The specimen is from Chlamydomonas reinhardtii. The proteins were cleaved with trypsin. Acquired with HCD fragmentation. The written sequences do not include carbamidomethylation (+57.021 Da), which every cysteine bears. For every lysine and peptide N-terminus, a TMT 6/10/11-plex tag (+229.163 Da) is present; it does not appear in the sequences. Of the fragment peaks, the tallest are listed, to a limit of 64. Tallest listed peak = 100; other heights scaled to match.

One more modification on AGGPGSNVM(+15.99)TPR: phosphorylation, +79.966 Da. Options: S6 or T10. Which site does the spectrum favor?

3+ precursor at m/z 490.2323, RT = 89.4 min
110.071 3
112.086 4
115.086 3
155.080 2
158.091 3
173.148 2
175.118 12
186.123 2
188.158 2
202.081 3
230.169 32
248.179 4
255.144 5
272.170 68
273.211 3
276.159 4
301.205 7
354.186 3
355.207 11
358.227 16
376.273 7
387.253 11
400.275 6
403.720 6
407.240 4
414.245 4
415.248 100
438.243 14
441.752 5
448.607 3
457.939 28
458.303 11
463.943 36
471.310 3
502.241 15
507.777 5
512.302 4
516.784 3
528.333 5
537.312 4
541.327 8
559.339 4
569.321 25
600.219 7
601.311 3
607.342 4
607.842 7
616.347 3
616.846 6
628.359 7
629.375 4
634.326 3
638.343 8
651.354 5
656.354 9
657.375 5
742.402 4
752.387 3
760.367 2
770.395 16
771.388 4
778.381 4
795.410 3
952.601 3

The assignment to T10 agrees with y4 at 600.219, b6 at 656.354 and b7 at 770.395, while the assignment to S6 does not. T10 is the site: AGGPGSNVM(+15.99)T(+79.97)PR.

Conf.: 99%
Interpreted peaks:
112.09 → immonium R-NH3
155.08 → internal GP
158.09 → y1-NH3
175.12 → y1
202.08 → internal SN
230.17 → intact tag
255.14 → y2-NH3
272.17 → y2
273.21 → a1
301.21 → b1
355.21 → y3-H3PO4
358.23 → b2
387.25 → a3
415.25 → b3
502.24 → y4-H3PO4
512.30 → b4
541.33 → a5
569.32 → b5
600.22 → y4
601.31 → y5-H3PO4
628.36 → a6
638.34 → b6-H2O
656.35 → b6
742.40 → a7
752.39 → b7-H2O
770.40 → b7